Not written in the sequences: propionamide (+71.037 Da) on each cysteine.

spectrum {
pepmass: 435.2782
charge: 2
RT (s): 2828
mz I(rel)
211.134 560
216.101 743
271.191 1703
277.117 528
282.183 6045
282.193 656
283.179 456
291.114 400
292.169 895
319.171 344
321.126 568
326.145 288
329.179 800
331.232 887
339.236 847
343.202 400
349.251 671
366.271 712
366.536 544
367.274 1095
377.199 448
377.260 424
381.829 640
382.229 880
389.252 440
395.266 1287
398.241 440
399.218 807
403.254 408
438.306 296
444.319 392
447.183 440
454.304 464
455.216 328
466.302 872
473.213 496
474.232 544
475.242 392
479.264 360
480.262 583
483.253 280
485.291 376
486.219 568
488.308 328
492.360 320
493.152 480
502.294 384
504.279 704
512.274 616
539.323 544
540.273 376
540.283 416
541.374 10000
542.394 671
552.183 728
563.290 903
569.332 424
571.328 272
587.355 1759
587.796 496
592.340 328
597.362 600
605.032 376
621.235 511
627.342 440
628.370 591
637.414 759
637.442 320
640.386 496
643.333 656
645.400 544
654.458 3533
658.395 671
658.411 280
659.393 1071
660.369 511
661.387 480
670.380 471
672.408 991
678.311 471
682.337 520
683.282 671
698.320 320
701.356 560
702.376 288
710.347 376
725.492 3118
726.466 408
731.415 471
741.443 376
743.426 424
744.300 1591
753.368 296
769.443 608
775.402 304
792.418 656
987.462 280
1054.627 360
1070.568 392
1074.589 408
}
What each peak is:
331.232,y3 +AIK
444.319,y4 +L
541.374,y5 +P
271.191,y5^2
654.458,y6 +L
725.492,y7 +A
216.101,b3 +GSA
329.179,b4 +L
539.323,b6 +PL
637.442,y6-17
592.340,b7-18
282.183,int ALP
395.266,int ALPL
Proposed peptide: GSALPLAIK [near certain]
Monoisotopic mass: 868.5382 Da; Precursor error: +4.2 ppm; Matched intensity: 38%; Bond coverage: 5 of 8; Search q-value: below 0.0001

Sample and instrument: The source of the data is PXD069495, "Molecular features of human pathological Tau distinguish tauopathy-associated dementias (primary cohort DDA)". Derived from Homo sapiens. Sample conditions: material: cerebral cortex; clinical group: Alzheimer disease; extract: sarkosyl-insoluble fraction. Enzyme used for proteolysis: trypsin. Note that the instrument was timsTOF Pro.